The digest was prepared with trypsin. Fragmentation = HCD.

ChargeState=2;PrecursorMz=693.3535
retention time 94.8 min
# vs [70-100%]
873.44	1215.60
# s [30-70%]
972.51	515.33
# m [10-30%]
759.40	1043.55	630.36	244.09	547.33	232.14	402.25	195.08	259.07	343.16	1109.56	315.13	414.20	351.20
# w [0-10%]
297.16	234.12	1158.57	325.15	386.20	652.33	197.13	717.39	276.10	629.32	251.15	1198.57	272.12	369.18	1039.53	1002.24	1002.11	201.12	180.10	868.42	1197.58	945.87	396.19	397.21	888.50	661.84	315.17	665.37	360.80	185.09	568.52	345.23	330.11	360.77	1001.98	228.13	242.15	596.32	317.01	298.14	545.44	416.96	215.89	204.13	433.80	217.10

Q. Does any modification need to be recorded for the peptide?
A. No, there is none to report.

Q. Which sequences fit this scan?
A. AVGDAVNEDLGIGR - very strong, 99%

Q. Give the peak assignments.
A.
873.44 y8
1215.60 y12
972.51 y9
515.33 y5
759.40 y7
1043.55 y10
630.36 y6
244.09 NE internal
232.14 y2
402.25 y4
343.16 b4
414.20 b5
1158.57 y11
325.15 b4-H2O
386.20 a5
1198.57 y12-NH3
272.12 VGD internal
1197.58 y12-H2O
396.19 b5-H2O
315.17 a4
345.23 y3
228.13 b3

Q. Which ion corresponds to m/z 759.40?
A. For m/z 759.40, the assignment is y7: the last 7 residues (EDLGIGR), charge 1+.

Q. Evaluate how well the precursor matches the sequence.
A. m/z (calc) = 693.3546; error = -1.6 ppm.